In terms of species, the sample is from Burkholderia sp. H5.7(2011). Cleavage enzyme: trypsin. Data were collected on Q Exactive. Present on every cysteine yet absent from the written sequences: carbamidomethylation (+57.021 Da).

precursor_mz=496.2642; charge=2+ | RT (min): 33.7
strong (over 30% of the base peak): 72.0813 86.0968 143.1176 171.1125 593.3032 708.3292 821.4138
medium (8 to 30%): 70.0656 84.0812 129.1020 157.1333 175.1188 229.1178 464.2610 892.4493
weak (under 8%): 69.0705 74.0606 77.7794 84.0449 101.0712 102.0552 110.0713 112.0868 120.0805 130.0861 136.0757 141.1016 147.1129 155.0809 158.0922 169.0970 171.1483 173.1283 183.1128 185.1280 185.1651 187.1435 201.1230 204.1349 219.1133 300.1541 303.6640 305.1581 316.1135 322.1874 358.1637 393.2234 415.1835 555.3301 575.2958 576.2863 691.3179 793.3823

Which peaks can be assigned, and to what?
y1+ +R = 175.12 | y2+ +F = 322.19 | y3+ +A = 393.22 | y4+ +A = 464.26 | y5+ +E = 593.30 | y6+ +D = 708.33 | y7+ +I = 821.41 | y8+ +A = 892.45 | b2+ +VA = 171.11 | y1-NH3+ = 158.09 | y2-NH3+ = 305.16 | y5-H2O+ = 575.30 | a2+ = 143.12 | internal AI-CO = 157.13 | internal AI = 185.13 | internal ID-CO = 201.12 | internal AF = 219.11 | internal ID = 229.12 | internal AID = 300.15 | internal DEA = 316.11 | imm. V = 72.08 | imm. E-H2O = 84.04 | imm. L/I = 86.10 | imm. E = 102.06 | imm. R-NH3 = 112.09 | imm. F = 120.08

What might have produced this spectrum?
VAIDEAAFR
Assignment confidence: confident

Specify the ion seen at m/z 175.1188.
The signal at m/z 175.1188 is annotated y1+: the last residue (R), charge 1+.

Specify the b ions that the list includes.
b2.

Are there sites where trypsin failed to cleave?
No missed cleavages.